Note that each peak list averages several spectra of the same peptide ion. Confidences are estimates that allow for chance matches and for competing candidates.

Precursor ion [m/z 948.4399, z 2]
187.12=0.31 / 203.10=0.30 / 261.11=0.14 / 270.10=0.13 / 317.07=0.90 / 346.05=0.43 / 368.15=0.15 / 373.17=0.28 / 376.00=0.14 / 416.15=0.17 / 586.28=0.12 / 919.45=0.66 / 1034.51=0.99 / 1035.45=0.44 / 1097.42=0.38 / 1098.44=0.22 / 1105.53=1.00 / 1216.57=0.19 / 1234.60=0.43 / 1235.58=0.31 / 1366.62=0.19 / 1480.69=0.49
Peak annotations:
y3 373.17
y9 919.45
y10 1034.51
y11 1105.53
y12 1234.60
y14 1480.69
b3 317.07
b4 416.15
y12-H2O 1216.57
y10 isotope 1035.45
y12 isotope 1235.58
Possible sequences:
* GQMVDMEAN[+0.9840]GTEGTTLLK (90%)
Mods: deamidation on N9 | Calculated monoisotopic mass: 1894.8652 Da | Backbone bonds with an ion: 7 of 17

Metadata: The sample is from Zea mays. The data were collected using HCD fragmentation. MS2 resolution: low (0.5 m/z tolerance).